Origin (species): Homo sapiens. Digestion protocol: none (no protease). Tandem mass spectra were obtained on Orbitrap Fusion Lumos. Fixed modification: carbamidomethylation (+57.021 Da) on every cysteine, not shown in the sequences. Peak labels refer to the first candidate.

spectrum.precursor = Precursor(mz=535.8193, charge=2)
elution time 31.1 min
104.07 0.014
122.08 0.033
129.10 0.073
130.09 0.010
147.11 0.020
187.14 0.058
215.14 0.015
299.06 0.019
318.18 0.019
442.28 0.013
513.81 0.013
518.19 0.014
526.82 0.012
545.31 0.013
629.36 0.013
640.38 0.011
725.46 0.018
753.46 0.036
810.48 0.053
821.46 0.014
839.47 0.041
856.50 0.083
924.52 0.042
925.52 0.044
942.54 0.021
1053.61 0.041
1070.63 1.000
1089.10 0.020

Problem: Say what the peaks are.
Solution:
147.11 → y1 +K
318.18 → y3 +GN
629.36 → y6 +PTI
856.50 → y8 +AR
215.14 → b2 +TI
442.28 → b4 +AR
640.38 → b6 +PT
753.46 → b7 +I
810.48 → b8 +G
924.52 → b9 +N
129.10 → y1-H2O
130.09 → y1-NH3
839.47 → y8-NH3
187.14 → a2
725.46 → a7
526.82 → prec-H2O^2+
1070.63 → prec

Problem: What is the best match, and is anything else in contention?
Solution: TIARPTIGNK
Match confidence: 0.99

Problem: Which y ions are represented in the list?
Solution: y1, y3, y6 and y8.

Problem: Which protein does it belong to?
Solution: S-phase kinase-associated protein 2 (SKP2, Q13309), residues 395 to 404.

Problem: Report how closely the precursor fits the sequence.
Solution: Expected m/z 535.8195; deviation -0.3 ppm.

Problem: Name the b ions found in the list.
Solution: b2, b4, b6, b7, b8 and b9.